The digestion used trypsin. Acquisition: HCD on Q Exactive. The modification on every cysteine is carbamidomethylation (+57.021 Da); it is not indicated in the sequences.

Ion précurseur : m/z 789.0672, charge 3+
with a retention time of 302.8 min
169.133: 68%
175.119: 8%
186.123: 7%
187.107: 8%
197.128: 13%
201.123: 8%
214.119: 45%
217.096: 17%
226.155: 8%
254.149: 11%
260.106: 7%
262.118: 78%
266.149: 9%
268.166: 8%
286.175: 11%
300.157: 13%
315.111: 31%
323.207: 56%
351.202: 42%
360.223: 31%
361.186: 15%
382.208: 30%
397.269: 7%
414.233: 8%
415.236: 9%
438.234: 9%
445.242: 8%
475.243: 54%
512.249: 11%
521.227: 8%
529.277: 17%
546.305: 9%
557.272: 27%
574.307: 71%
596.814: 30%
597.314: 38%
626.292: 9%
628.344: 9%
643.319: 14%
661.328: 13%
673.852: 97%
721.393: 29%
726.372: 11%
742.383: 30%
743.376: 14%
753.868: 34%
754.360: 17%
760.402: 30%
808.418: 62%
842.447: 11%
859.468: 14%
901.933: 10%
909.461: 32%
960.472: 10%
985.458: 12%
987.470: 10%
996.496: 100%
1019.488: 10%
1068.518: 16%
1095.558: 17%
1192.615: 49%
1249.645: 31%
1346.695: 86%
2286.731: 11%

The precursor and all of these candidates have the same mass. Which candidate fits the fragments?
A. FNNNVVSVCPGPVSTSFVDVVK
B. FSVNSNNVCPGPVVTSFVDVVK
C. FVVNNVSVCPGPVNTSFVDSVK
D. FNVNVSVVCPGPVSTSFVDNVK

Best fit: D
Compare the matched b and y ions: 1 for A, 0 for B, 12 for C and 20 for D.

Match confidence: 0.99
What each peak is: 169.13 (PV-CO internal), 186.12 (NV-CO internal), 187.11 (VS internal), 197.13 (PV internal), 214.12 (NV internal), 254.15 (GPV internal), 260.11 (VC internal), 262.12 (b2), 268.17 (VSV-H2O internal), 286.18 (VSV internal), 315.11 (CPG internal), 351.20 (PGPV internal), 360.22 (y3), 361.19 (b3), 438.23 (PGPVS internal), 475.24 (y4), 546.31 (a5), 557.27 (b5-NH3), 574.31 (b5), 596.81 (y11^2+), 597.31 (y11^2+ iso1), 643.32 (b6-H2O), 661.33 (b6), 673.85 (y13^2+), 721.39 (y6), 742.38 (b7-H2O), 743.38 (b7-NH3), 753.87 (y14^2+), 760.40 (b7), 808.42 (y7), 842.45 (b8-NH3), 859.47 (b8), 909.46 (y8), 996.50 (y9), 1019.49 (b9), 1095.56 (y10), 1192.62 (y11), 1249.65 (y12), 1346.70 (y13)